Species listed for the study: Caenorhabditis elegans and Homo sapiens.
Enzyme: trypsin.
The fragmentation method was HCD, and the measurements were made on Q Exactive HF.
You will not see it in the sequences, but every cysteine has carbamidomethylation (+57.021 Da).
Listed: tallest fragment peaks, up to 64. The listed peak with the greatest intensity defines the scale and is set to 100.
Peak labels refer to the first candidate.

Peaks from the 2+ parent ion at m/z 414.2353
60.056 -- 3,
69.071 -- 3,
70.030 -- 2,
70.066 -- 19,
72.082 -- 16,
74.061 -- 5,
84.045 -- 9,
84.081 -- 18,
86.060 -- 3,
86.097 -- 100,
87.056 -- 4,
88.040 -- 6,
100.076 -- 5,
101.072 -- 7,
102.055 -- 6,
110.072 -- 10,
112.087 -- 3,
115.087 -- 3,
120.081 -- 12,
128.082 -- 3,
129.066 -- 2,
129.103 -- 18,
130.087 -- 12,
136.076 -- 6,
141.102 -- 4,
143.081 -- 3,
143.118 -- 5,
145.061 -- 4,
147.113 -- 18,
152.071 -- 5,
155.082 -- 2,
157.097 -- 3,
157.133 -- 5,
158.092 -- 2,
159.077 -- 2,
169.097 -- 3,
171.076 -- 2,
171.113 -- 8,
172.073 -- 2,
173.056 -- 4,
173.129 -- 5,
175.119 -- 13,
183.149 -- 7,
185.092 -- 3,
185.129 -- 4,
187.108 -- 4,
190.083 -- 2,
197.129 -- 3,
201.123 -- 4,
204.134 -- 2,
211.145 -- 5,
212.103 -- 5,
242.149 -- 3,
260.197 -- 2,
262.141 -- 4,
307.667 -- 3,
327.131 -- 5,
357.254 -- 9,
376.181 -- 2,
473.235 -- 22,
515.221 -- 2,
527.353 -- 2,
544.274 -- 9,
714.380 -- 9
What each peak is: 70.066 is immonium P | 84.081 is immonium K-NH3 | 86.097 is immonium L/I | 87.056 is immonium N | 88.040 is immonium D | 129.103 is y1-H2O | 130.087 is y1-NH3 | 141.102 is internal AP-CO | 143.118 is a2 | 147.113 is y1 | 157.133 is internal IA-CO | 169.097 is internal AP | 171.113 is b2 | 185.129 is internal IA | 212.103 is internal PN | 242.149 is internal GIA | 262.141 is y2 | 327.131 is internal PND | 376.181 is y3 | 473.235 is y4 | 544.274 is y5 | 714.380 is y7
Likeliest peptide: IGIAPNDK
Estimated probability: 0.99
Other candidates: none
Mods: none
Chemical formula: C36H62N10O12
Error: +1.4 ppm
Share of listed intensity explained: 59%
Backbone bonds with an ion: 7 of 7
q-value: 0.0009
Source protein: Conserved domain protein (C18E9.5, Q18091)
Species: Caenorhabditis elegans
Stretches of unproven order: none